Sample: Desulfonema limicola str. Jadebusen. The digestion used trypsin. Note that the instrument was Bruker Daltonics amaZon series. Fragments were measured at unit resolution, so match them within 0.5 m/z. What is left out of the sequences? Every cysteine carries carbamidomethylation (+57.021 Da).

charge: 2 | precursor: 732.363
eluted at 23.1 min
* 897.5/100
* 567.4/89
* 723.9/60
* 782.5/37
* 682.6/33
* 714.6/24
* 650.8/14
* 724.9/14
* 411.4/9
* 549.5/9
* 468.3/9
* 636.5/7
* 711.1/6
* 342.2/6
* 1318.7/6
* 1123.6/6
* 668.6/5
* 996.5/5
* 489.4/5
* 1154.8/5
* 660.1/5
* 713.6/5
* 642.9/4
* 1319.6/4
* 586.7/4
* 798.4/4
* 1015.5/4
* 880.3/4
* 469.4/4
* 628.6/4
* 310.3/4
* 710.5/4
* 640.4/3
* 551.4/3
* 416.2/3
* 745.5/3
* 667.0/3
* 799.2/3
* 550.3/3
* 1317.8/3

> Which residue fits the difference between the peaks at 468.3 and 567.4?
The observed gap, 99.1, agrees with the residue mass of valine (V), 99.1.

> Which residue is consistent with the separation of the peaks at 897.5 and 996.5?
The gap comes to 99.0. The residue that fits is valine (V), residue mass 99.1.

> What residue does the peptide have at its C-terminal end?
It is lysine (K).

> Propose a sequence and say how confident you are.
1. ANRPNNDDVGTYK: 99%

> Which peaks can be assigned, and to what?
b(8) (897.5) | y(5) (567.4) | b(7) (782.5) | y(6) (682.6) | y(3) (411.4) | y(5)-H2O (549.5) | y(4) (468.3) | b(3) (342.2) | b(9) (996.5) | b(11) (1154.8) | b(8)-NH3 (880.3) | y(4) iso1 (469.4) | y(2) (310.3) | b(12) (1317.8)

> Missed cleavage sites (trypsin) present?
None present.

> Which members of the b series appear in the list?
b3, b7, b8, b9, b11 and b12.